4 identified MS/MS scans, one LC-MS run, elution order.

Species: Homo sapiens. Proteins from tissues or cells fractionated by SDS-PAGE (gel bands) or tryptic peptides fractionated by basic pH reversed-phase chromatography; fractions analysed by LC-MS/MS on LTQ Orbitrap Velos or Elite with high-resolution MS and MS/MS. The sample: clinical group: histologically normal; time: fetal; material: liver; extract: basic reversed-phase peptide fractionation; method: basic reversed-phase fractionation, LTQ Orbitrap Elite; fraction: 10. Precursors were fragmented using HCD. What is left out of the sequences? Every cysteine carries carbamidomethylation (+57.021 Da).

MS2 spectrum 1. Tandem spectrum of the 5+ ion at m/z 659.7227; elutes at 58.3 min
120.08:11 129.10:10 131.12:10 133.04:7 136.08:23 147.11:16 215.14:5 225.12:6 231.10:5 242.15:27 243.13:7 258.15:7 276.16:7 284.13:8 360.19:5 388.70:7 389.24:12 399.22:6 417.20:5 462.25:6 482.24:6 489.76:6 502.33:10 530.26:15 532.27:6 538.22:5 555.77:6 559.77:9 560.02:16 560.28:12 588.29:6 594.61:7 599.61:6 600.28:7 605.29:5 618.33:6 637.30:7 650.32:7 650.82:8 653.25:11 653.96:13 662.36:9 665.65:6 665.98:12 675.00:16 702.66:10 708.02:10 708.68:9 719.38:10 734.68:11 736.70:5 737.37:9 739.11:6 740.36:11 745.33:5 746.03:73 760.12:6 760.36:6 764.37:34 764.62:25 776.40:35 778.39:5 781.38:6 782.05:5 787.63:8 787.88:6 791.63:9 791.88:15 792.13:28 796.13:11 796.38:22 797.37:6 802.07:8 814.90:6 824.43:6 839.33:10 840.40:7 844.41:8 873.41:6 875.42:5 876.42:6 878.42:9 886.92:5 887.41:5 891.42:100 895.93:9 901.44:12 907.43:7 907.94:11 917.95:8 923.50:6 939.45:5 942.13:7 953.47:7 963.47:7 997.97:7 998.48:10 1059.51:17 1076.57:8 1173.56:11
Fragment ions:
147.11  y1
276.16  y2
389.24  y3
502.33  y4
662.36  y5
719.38  y6
360.19  y6++
776.40  y7
388.70  y7++
891.42  y8
1059.51  y10
530.26  y10++
1173.56  y11
895.93  y16++
939.45  y17++
781.38  y22+++
242.15  b2
953.47  b8
907.94  b16++
675.00  b18+++
708.02  b19+++
746.03  b20+++
778.39  b21+++
802.07  b22+++
840.40  b23+++
878.42  b25+++
129.10  y1-H2O
258.15  y2-H2O
873.41  y8-H2O
886.92  y16-H2O++
887.41  y16-NH3++
225.12  b2-NH3
215.14  int(LE-CO)
231.10  int(TE)
243.13  int(LE)
284.13  int(PAD)
482.24  int(SEHK)
120.08  F immonium
133.04  C(cam) immonium
136.08  Y immonium
Best hit: IQTESEHKPPVNGSYFAHVNPADGGCLLEK
Reliability: 99%
PTMs: only the fixed ones; Calculated mass: 3293.5775 Da; Precursor mass error: -0.1 ppm; Matched intensity: 51%

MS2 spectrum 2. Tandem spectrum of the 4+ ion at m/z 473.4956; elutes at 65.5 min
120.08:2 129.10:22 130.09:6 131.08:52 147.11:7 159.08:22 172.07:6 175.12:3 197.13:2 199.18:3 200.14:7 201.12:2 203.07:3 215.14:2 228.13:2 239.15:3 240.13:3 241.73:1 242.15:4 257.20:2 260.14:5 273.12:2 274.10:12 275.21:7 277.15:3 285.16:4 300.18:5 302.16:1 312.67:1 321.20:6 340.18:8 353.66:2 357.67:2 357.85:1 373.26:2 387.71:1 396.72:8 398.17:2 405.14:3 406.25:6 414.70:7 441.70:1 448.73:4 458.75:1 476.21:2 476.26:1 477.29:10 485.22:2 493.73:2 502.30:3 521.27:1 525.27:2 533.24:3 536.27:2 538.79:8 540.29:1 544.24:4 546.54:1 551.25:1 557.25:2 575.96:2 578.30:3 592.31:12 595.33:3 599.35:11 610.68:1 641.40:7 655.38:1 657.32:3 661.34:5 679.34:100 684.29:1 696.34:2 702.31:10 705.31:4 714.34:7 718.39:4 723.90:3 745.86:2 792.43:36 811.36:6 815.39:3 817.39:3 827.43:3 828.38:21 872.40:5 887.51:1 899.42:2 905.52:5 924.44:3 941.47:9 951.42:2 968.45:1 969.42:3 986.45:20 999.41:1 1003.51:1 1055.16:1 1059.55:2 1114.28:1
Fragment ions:
147.11  y1
275.21  y2
406.25  y3
477.29  y4
239.15  y4++
592.31  y5
679.34  y6
340.18  y6++
792.43  y7
396.72  y7++
905.52  y8
538.79  y10++
595.33  y11++
723.90  y13++
540.29  y15+++
578.30  y16+++
159.08  b2
273.12  b3
702.31  b7
815.39  b8
872.40  b9
986.45  b10
493.73  b10++
129.10  y1-H2O
130.09  y1-NH3
257.20  y2-H2O
661.34  y6-H2O
387.71  y7-H2O++
887.51  y8-H2O
1059.55  y10-NH3
684.29  b7-H2O
968.45  b10-H2O
969.42  b10-NH3
485.22  b10-NH3++
131.08  a2
172.07  int(NG)
200.14  int(NI-CO)
201.12  int(IS)
203.07  int(SD)
228.13  int(NI)
260.14  int(MK)
274.10  int(SDA)
285.16  int(IGN)
405.14  int(SDAM)
Best hit: SANGDKEIGNIISDAMKK
Reliability: 99%
PTMs: none; Calculated mass: 1889.9517 Da; Precursor mass error: +0.9 ppm; Matched intensity: 70%

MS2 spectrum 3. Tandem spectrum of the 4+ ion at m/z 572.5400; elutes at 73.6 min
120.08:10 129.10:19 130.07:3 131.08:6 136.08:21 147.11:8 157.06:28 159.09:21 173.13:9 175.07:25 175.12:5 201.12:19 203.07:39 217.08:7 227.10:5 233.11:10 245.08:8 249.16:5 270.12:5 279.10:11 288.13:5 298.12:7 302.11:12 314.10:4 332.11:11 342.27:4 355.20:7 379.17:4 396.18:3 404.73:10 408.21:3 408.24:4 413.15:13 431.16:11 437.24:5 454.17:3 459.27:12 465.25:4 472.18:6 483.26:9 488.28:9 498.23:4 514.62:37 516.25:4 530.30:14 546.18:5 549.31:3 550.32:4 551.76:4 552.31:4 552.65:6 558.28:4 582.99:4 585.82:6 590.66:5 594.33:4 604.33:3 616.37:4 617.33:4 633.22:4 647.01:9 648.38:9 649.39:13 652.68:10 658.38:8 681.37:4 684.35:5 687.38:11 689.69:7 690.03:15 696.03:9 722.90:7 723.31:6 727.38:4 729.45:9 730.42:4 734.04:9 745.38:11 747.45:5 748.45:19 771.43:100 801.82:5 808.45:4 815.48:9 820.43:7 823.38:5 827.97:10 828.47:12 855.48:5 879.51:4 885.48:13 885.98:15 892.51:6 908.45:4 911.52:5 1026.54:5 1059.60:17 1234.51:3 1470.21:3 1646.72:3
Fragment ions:
175.12  y1
459.27  y4
687.38  y6
815.48  y7
408.24  y7++
1059.60  y9
530.30  y9++
594.33  y10++
658.38  y11++
722.90  y12++
771.43  y13++
514.62  y13+++
827.97  y14++
552.31  y14+++
885.48  y15++
590.66  y15+++
652.68  y16+++
734.04  y18+++
203.07  b2
332.11  b3
633.22  b5
585.82  y10-NH3++
314.10  b3-H2O
175.07  a2
217.08  int(DE-CO)
227.10  int(PE)
245.08  int(DE)
302.11  int(WD)
355.20  int(PEK)
413.15  int(DEW-H2O)
431.16  int(DEW)
483.26  int(PEKQ)
546.18  int(DEWD)
727.38  int(PEKQPF)
120.08  F immonium
159.09  W immonium
552.65  y14+++ isotope
828.47  y14++ isotope
885.98  y15++ isotope
Best hit: SDEWDIPEKQPFKDLGNLR
Reliability: 99%
PTMs: none; Calculated mass: 2286.1281 Da; Precursor mass error: +1.2 ppm; Matched intensity: 54%

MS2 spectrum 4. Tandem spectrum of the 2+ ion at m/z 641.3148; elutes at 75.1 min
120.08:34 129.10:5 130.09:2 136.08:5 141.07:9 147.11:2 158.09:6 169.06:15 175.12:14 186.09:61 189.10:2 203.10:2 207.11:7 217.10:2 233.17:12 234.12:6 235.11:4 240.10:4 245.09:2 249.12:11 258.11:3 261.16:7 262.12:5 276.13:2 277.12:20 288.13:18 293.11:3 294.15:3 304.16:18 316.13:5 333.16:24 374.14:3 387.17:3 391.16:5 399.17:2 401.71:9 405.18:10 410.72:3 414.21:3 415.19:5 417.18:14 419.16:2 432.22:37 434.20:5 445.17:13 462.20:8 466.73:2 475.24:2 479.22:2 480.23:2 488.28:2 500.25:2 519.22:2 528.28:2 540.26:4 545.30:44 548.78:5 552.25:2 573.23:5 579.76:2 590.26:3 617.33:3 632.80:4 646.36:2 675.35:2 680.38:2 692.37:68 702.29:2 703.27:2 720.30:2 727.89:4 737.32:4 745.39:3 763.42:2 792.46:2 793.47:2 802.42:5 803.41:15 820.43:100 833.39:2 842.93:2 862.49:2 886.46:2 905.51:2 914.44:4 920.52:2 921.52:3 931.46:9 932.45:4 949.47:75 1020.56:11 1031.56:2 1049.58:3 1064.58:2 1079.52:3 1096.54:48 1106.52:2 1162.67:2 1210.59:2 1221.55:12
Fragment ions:
175.12  y1
304.16  y2
432.22  y3
545.30  y4
692.37  y5
820.43  y6
410.72  y6++
949.47  y7
475.24  y7++
1096.54  y8
548.78  y8++
1210.59  y9
186.09  b2
333.16  b3
462.20  b4
590.26  b5
737.32  b6
414.21  y3-H2O
415.19  y3-NH3
528.28  y4-NH3
675.35  y5-NH3
802.42  y6-H2O
803.41  y6-NH3
401.71  y6-H2O++
931.46  y7-H2O
932.45  y7-NH3
466.73  y7-NH3++
1079.52  y8-NH3
540.26  y8-NH3++
169.06  b2-NH3
316.13  b3-NH3
445.17  b4-NH3
573.23  b5-NH3
720.30  b6-NH3
158.09  a2
434.20  a4
632.80  precursor-NH3++
233.17  int(FL-CO)
234.12  int(NF-CO)
240.10  int(EQ-H2O)
249.12  int(FE-CO)
258.11  int(EQ)
261.16  int(FL)
262.12  int(NF)
276.13  int(QF)
277.12  int(FE)
387.17  int(FEQ-H2O)
391.16  int(NFE)
405.18  int(FEQ)
519.22  int(NFEQ)
552.25  int(FEQF)
120.08  F immonium
Best hit: ANFEQFLQER
Reliability: 99%
PTMs: none; Calculated mass: 1280.6149 Da; Precursor mass error: +0.1 ppm; Matched intensity: 82%